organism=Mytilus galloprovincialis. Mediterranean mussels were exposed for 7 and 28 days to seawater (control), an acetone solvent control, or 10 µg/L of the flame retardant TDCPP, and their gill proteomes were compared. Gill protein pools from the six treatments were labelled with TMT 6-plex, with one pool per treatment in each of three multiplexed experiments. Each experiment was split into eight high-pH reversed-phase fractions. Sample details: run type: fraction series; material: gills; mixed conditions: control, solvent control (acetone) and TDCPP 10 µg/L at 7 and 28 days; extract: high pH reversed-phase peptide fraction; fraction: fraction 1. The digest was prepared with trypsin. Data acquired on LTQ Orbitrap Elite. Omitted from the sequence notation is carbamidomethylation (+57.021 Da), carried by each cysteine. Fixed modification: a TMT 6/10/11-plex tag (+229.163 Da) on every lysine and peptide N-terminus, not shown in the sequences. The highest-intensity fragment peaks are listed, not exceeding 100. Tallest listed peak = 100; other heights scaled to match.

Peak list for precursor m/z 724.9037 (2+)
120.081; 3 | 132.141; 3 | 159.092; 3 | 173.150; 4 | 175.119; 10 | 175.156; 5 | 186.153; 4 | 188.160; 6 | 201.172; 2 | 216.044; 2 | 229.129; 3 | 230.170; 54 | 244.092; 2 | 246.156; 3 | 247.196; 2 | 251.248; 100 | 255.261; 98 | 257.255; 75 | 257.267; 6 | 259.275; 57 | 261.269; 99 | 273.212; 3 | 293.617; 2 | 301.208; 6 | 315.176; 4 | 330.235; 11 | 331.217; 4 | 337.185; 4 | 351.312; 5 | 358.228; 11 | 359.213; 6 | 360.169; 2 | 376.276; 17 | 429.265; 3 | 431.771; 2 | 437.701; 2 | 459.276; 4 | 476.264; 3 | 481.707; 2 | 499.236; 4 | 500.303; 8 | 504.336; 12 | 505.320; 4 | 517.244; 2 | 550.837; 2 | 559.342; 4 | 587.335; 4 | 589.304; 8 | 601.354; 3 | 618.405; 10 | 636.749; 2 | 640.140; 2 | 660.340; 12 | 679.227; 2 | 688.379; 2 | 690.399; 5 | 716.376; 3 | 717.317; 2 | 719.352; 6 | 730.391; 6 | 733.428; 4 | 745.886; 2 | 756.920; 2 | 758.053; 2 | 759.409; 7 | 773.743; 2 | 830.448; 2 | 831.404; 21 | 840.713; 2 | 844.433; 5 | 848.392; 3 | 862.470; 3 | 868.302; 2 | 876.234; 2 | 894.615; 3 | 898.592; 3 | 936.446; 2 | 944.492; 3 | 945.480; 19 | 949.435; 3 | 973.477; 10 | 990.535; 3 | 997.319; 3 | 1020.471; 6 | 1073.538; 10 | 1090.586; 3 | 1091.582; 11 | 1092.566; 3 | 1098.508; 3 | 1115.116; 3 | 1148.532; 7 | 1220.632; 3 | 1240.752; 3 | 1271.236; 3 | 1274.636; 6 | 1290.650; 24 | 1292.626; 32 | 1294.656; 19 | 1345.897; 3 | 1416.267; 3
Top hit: QTQEDLEK (probable)
Mods: only the fixed ones
Mass error: +0.3 ppm
Cleavages seen: 7 of 7
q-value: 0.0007
Taxon: Mytilus galloprovincialis
Observed mass: 1447.793 Da
Peaks accounted for:
376.276	y1
505.320	y2
618.405	y3
733.428	y4
862.470	y5
990.535	y6
1091.582	y7
358.228	b1
459.276	b2
587.335	b3
716.376	b4
831.404	b5
944.492	b6
1073.538	b7
330.235	a1
559.342	a3
688.379	a4
230.170	whole tag